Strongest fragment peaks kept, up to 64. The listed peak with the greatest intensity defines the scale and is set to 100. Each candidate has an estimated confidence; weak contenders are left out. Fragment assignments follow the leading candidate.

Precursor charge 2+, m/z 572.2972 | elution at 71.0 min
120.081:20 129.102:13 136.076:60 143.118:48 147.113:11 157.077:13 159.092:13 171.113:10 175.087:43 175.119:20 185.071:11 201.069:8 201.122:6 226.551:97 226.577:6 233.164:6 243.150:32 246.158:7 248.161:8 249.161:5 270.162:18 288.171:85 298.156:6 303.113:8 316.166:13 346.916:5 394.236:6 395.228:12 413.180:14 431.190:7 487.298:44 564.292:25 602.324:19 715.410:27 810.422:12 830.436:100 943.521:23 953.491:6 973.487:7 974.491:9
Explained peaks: immonium Y (136.076); a2 (143.118); immonium F (120.081); b3-H2O (316.166); y1-H2O (129.102); y3 (395.228); y7 (810.422); y1 (147.113); b2 (171.113); y2 (248.161); internal-GMN (303.113); y8 (973.487)
Possible sequences:
- GIYGMNIFTK [99%]
Chemical formula: C53H82N12O14S
Precursor mass error: +0.4 ppm
Share of listed intensity explained: 25%
Backbone bonds with an ion: 5 of 9
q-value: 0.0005

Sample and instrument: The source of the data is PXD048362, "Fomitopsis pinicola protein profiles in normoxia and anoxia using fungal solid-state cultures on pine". This sample is of Fomitopsis pinicola origin. The proteins were cleaved with trypsin. Instrument | Orbitrap Exploris 480.